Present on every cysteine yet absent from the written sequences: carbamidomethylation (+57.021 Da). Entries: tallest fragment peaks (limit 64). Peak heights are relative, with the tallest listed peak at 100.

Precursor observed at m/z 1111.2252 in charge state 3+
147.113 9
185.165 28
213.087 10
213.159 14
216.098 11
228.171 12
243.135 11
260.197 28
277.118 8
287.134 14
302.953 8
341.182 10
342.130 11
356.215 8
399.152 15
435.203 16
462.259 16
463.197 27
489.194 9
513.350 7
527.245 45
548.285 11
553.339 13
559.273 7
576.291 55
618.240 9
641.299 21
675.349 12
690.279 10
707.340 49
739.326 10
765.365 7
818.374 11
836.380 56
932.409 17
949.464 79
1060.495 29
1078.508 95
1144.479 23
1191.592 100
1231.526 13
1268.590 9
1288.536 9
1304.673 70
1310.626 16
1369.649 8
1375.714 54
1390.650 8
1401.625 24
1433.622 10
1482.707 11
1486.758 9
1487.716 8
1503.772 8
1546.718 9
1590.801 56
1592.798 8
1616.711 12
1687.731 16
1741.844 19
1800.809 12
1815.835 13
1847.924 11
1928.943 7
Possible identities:
* IVKPN[Deamidated]GEKPDEFESGISQALLELEMNSDLK: 45%
* something else: 55%
Precursor neutral mass: 3330.654 Da
Fragment ions:
y1: 147.11
a2: 185.17
int. PN[Deamidated]: 213.09
b2: 213.16
int. SQ: 216.10
int. VK: 228.17
int. LE: 243.14
y2: 260.20
int. EF: 277.12
int. SQA: 287.13
int. KPN[Deamidated]: 341.18
int. PDE: 342.13
int. LLE: 356.22
int. PN[Deamidated]GE: 399.15
y4: 462.26
int. PDEF: 489.19
int. PN[Deamidated]GEK: 527.25
b5: 553.34
y5-NH3: 559.27
y5: 576.29
int. PDEFE: 618.24
y6: 707.34
y7-H2O: 818.37
y7: 836.38
y8: 949.46
y9-H2O: 1060.50
y9: 1078.51
y10: 1191.59
y11: 1304.67
y12: 1375.71
y13-NH3: 1486.76
y13: 1503.77
y14: 1590.80
b16: 1741.84
y17: 1847.92

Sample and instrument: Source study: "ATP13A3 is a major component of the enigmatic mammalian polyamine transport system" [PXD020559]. The sample under study is from Cricetulus griseus. Experimental condition: strain: CHO cells; material: cells; extract: membrane fraction. Protein cleavage by trypsin. Note that the instrument was Q Exactive HF. Charge deconvolution was applied to those fragments whose charge was readable.